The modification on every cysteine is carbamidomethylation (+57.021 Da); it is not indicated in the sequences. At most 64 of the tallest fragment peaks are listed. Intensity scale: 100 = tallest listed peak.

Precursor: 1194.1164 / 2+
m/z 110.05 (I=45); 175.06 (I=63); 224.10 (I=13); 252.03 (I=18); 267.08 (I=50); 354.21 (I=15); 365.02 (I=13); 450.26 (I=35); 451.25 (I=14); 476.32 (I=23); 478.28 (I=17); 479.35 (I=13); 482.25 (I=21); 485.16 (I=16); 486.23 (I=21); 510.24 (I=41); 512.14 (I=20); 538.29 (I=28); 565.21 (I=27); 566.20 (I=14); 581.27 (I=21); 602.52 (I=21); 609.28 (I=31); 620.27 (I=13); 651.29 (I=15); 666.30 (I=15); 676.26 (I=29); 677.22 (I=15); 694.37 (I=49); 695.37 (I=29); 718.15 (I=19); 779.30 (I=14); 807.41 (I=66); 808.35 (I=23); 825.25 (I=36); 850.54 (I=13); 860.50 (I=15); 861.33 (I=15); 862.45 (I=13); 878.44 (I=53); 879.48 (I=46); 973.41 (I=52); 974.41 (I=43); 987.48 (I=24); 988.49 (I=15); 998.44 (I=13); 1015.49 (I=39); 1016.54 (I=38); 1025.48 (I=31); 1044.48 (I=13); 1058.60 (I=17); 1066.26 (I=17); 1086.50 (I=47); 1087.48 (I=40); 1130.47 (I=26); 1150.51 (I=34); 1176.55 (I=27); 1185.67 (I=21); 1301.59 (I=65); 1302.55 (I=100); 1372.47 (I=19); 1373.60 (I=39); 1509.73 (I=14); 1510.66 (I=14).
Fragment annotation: [(175.06, "y1"), (476.32, "y4"), (973.41, "y9"), (1044.48, "y10"), (1301.59, "y12"), (651.29, "y12^2+"), (1509.73, "y14"), (478.28, "b4"), (565.21, "b5"), (694.37, "b6"), (807.41, "b7"), (878.44, "b8"), (1015.49, "b9"), (1086.50, "b10"), (676.26, "b6-18"), (860.50, "b8-18"), (998.44, "b9-17"), (450.26, "a4"), (666.30, "a6"), (779.30, "a7"), (987.48, "a9"), (1058.60, "a10"), (110.05, "Imm-H"), (695.37, "b6 M+1"), (808.35, "b7 M+1"), (1087.48, "b10 M+1"), (1510.66, "y14 M+1")]
Top candidate: LLNHSELAHAPCAPGTLETLSR [0.99]
PTMs: only the fixed ones | Calculated mass: 2386.2063 Da | Precursor mass error: +5.0 ppm | Share of listed intensity explained: 47% | Bonds covered: 11 of 21 | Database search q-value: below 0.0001 | Neutral mass: 2386.218 Da | Order taken from the database: L1-H4, P11-C12, P14-E18, T19-S21

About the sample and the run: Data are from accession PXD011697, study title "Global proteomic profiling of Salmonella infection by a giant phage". Sample organism: Salmonella phage SPN3US. The sample was digested using trypsin. Measured on Orbitrap Fusion Lumos. MS2 resolution: low (0.5 m/z tolerance).